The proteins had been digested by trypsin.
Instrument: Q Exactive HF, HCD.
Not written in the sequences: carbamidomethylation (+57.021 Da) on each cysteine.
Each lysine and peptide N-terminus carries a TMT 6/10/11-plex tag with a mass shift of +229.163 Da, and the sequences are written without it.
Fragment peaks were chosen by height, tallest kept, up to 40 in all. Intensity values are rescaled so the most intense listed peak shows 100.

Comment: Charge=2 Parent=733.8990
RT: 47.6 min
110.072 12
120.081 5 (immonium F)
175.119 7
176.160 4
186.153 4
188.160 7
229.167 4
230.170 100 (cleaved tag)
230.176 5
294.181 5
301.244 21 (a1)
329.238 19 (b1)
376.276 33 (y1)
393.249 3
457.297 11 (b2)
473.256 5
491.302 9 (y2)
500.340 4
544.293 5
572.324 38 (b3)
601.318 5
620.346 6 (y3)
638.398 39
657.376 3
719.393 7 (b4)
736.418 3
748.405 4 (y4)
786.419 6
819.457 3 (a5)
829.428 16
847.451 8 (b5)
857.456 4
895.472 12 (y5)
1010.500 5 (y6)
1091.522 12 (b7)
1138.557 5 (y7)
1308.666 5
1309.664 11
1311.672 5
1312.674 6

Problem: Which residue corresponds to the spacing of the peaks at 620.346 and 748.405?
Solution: The gap equals 128.059 and corresponds to glutamine (Q), which has a residue mass of 128.059.

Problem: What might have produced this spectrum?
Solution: VQDFQEDK
Conf.: 99%